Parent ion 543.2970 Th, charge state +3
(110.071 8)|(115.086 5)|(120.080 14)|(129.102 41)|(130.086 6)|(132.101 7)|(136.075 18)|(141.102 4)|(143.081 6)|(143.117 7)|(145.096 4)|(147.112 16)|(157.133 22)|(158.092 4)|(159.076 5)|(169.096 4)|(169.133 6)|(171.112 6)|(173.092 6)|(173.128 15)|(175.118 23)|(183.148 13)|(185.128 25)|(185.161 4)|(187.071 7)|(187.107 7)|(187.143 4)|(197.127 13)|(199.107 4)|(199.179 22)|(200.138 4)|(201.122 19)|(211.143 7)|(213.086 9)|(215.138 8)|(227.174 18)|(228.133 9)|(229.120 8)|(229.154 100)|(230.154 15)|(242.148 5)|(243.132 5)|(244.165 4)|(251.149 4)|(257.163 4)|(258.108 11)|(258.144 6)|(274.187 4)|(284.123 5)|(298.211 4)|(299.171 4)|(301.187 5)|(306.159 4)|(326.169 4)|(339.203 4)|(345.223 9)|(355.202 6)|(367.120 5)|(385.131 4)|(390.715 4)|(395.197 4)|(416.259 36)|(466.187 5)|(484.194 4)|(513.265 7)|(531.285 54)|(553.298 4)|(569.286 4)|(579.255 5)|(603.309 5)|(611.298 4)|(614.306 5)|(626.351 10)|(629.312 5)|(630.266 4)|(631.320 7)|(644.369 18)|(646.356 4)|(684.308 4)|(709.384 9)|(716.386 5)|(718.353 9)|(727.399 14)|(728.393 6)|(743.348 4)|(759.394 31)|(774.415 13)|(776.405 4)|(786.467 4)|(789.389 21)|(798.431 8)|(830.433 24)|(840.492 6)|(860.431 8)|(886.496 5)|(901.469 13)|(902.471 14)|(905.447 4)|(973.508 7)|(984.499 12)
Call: TKAPDLTAADIDAAVR (0.90)
Chemical formula: C69H118N20O25
Calculated monoisotopic mass: 1626.8577 Da
Intensity explained: 34%
Backbone bonds with an ion: 13 of 15
Fragment assignments:
175.12  y1
274.19  y2
345.22  y3
416.26  y4
531.29  y5
644.37  y6
759.39  y7
830.43  y8
901.47  y9
230.15  b2
301.19  b3
513.27  b5
626.35  b6
727.40  b7
798.43  b8
984.50  b10
158.09  y1-NH3
257.16  y2-NH3
709.38  b7-H2O
355.20  b7-H2O^2
390.72  b8-H2O^2
242.15  AAV internal
258.11  AAD internal
284.12  APD internal
326.17  PDL internal
902.47  y9 isotope

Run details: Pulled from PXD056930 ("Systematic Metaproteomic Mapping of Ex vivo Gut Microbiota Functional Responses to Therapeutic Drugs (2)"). The sample: organism: human gut metagenome; material: feces (ex vivo cultured gut microbiota). Protein cleavage by trypsin. MS/MS on Orbitrap Exploris 480, fragmentation by HCD.